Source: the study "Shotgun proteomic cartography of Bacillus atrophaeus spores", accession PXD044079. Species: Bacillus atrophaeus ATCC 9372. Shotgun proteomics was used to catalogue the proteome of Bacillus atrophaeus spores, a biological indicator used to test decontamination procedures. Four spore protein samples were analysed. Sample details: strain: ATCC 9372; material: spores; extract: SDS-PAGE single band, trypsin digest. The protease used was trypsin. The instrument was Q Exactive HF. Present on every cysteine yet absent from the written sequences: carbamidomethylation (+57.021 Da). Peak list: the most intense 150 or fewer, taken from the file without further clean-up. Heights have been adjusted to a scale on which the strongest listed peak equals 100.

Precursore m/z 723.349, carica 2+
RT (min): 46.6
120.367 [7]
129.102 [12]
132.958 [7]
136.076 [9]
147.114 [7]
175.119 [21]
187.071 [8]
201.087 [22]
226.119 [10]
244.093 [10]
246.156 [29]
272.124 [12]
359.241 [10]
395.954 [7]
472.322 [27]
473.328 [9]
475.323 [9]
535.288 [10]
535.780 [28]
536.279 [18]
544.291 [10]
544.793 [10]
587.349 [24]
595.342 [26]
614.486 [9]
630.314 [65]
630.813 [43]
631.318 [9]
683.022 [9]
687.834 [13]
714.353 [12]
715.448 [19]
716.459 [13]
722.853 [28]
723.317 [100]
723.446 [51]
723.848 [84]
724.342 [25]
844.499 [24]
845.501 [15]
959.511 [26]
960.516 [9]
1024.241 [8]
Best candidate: ADGDQDEKDLLAR
ID confidence: 0.99
Theoretical neutral mass: 1444.6794 Da | Matched intensity: 50% | Protein match: Bifunctional cytochrome P450/NADPH--P450 reductase (BATR1942_01195, A0ABN3Z921) | Protein's organism: Bacillus atrophaeus
Peak labels: 175.119 is y_1, 187.071 is b_2, 244.093 is b_3, 246.156 is y_2, 359.241 is y_3, 472.322 is y_4, 473.328 is y_4 M+1, 535.288 is y_9-H2O++, 535.780 is y_9-NH3++, 536.279 is y_9-NH3++ M+1, 544.291 is y_9++, 544.793 is y_9++ M+1, 587.349 is y_5, 630.314 is y_11++, 630.813 is y_11++ M+1, 631.318 is y_11++ M+2, 687.834 is y_12++, 714.353 is p-H2O++, 715.448 is y_6, 844.499 is y_7, 845.501 is y_7 M+1, 959.511 is y_8, 960.516 is y_8 M+1